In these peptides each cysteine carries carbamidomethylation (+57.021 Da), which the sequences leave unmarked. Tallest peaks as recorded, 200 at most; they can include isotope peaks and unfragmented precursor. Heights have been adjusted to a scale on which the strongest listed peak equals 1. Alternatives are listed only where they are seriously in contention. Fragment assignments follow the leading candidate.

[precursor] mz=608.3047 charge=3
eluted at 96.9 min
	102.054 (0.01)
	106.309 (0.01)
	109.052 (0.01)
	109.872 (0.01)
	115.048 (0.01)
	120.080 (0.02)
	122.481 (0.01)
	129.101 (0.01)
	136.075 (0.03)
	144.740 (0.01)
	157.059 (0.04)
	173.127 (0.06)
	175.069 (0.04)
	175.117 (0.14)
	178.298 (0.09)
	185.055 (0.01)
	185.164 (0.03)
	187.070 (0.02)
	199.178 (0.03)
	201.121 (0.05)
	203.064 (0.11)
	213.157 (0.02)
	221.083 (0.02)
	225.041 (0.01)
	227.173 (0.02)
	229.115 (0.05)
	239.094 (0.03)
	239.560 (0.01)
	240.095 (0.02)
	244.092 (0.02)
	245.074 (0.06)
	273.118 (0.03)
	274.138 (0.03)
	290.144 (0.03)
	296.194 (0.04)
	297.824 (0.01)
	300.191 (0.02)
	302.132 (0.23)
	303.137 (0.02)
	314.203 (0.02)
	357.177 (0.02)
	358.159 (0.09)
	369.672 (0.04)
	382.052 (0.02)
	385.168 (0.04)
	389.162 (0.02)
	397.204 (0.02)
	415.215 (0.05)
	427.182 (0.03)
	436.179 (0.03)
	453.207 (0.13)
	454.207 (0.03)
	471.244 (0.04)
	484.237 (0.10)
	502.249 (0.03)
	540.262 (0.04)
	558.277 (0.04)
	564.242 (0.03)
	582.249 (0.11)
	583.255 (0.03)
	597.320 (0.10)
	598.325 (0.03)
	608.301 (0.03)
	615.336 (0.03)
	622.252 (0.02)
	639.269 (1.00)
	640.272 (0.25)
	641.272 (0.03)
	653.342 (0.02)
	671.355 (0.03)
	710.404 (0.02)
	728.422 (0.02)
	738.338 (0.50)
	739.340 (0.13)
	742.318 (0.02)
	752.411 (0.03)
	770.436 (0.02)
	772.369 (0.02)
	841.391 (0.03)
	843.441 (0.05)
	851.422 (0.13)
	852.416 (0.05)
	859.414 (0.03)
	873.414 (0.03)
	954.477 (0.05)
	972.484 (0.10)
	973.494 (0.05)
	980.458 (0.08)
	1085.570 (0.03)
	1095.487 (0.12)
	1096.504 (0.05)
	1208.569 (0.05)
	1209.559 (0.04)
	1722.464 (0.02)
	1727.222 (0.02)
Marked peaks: y1 +R = 175.117, y2 +D = 290.144, y3 +Y = 453.207, y4 +E = 582.249, y5 +G = 639.269, y6 +V = 738.338, y6++ = 369.672, y7 +L = 851.422, y8 +E = 980.458, y9 +N[Deamidated] = 1095.487, y10 +L = 1208.569, b2 +SD = 203.064, b3 +V = 302.132, b4 +I = 415.215, b5 +S = 502.249, b6 +I = 615.336, b7 +L = 728.422, b8 +N[Deamidated] = 843.441, b9 +E = 972.484, b10 +L = 1085.570, y2-NH3 = 273.118, y3-NH3 = 436.179, y4-H2O = 564.242, y5-NH3 = 622.252, b2-H2O = 185.055, b4-H2O = 397.204, b5-H2O = 484.237, b6-H2O = 597.320, b7-H2O = 710.404, b9-H2O = 954.477, a2 = 175.069, a3 = 274.138, p+++ = 608.301, IS-CO internal = 173.127, VI-CO internal = 185.164, GE internal = 187.070, IL-CO internal = 199.178, IS internal = 201.121, VI internal = 213.157, IL internal = 227.173, LN[Deamidated] internal = 229.115, N[Deamidated]E internal = 245.074, ISI-H2O internal = 296.194, VIS internal = 300.191, ISI internal = 314.203, LN[Deamidated]E internal = 358.159, ILN[Deamidated]E internal = 471.244, imm E = 102.054, imm Y = 136.075, b3 isotope = 303.137, y3 isotope = 454.207, y4 isotope = 583.255, b6-H2O isotope = 598.325, y5 isotope = 640.272, y5 2nd isotope = 641.272, y6 isotope = 739.340, b9 isotope = 973.494
Candidates, best first: {"SDVISILN[Deamidated]ELVGEYDR": 0.99}
Modifications: deamidation on N8; Error: -4.0 ppm; Explained intensity: 83%; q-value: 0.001; Neutral mass: 1821.892 Da; Residues the ladder does not order: S1-D2

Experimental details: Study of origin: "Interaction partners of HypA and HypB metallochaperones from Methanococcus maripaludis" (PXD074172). The analysed material came from Methanococcus maripaludis. Proteins were subjected to digestion with trypsin. Instrument = Orbitrap Fusion Lumos.